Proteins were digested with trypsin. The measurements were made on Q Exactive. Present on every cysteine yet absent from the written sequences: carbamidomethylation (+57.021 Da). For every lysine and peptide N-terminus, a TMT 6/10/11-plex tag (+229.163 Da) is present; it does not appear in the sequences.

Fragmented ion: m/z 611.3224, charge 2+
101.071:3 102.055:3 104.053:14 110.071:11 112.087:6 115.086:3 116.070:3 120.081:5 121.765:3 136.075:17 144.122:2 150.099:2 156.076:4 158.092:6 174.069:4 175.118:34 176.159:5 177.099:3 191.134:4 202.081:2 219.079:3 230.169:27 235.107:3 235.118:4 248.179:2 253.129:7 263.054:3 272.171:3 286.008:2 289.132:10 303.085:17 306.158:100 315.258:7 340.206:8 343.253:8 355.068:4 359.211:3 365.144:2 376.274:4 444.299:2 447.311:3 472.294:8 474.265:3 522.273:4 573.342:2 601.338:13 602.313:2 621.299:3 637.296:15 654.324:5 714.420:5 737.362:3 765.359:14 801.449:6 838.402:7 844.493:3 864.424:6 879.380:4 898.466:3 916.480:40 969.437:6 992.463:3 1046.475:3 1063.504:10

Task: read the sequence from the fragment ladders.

Charge 2+ and m/z 611.3224 put the neutral mass of the precursor at 1220.630 Da.

From a start of water plus a proton (19.018), the y ions read from the C-terminal end:
y1 175.118: +156.100 = R
y2 306.158: +131.040 = M
y? 621.299: +315.141 = a gap that could be E + W
y? 879.380: +258.081 = tentatively E + E
Interval from the last y ion to the full peptide (MH+): 342.26 = L/I with the terminal +229.16

b ions, from the N-terminus, starting at a proton (1.007):
b1 343.253: +342.246 = L/I with the terminal +229.16
b2 472.294: +129.041 = E
b3 601.338: +129.044 = E
b4 714.420: +113.082 = L/I
b5 801.449: +87.029 = S
b6 916.480: +115.031 = D
Between the last b ion and the whole peptide (MH+ - H2O): 287.15 = a gap that could be M + R, or T + W

matched_peptide = LEELSDMR; calculated_mass = 1220.627 Da. The ladders do not distinguish L from I.

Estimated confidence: 99%
Peaks accounted for: 175.118 y1, 306.158 y2, 621.299 y5, 879.380 y7, 343.253 b1, 472.294 b2, 601.338 b3, 714.420 b4, 801.449 b5, 916.480 b6, 158.092 y1-NH3, 289.132 y2-NH3, 898.466 b6-H2O, 315.258 a1, 444.299 a2, 573.342 a3, 602.313 parent-H2O^2, 102.055 imm(E), 104.053 imm(M), 112.087 imm(R-NH3), 230.169 tag ion